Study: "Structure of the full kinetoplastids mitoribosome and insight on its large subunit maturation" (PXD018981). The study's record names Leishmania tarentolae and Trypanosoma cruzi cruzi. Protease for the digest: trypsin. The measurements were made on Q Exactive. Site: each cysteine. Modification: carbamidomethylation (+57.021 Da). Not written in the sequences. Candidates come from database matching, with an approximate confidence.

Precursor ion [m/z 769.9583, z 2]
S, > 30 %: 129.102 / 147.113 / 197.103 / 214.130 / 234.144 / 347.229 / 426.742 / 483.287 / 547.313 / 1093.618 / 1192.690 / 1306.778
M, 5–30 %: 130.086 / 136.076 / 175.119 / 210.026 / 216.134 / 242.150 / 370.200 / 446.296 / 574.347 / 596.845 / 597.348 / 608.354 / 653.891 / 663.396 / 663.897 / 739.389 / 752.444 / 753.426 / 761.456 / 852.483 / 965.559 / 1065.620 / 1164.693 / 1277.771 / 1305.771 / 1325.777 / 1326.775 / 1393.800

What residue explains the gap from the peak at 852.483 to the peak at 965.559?
The gap comes to 113.076. The residue that fits is leucine or isoleucine (L/I), residue mass 113.084.

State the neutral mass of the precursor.
(m/z − 1.00728) × 2 = 1537.902 Da.

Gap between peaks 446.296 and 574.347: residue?
The distance between the peaks is 128.051, which fits the residue mass of glutamine (Q), 128.059.

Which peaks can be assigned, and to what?
147.11 [y(1)]; 234.14 [y(2)]; 347.23 [y(3)]; 446.30 [y(4)]; 574.35 [y(5)]; 1325.78 [y(12)]; 663.40 [y(12)++]; 214.13 [b(2)]; 608.35 [b(6)]; 739.39 [b(7)]; 370.20 [b(7)++]; 852.48 [b(8)]; 426.74 [b(8)++]; 965.56 [b(9)]; 483.29 [b(9)++]; 1093.62 [b(10)]; 547.31 [b(10)++]; 1192.69 [b(11)]; 596.85 [b(11)++]; 1305.77 [b(12)]; 129.10 [y(1)-H2O]; 130.09 [y(1)-NH3]; 216.13 [y(2)-H2O]; 197.10 [b(2)-NH3]; 1065.62 [a(10)]; 1164.69 [a(11)]; 1277.77 [a(12)]; 242.15 [internal LQ]; 597.35 [b(11)++ 13C]; 663.90 [y(12)++ 13C]; 1306.78 [b(12) 13C]; 1326.78 [y(12) 13C]

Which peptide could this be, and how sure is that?
GRPPSLMLLQVLSK - 99%

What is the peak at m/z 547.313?
m/z 547.313: b(10)++, the first 10 residues (GRPPSLMLLQ), charge 2+.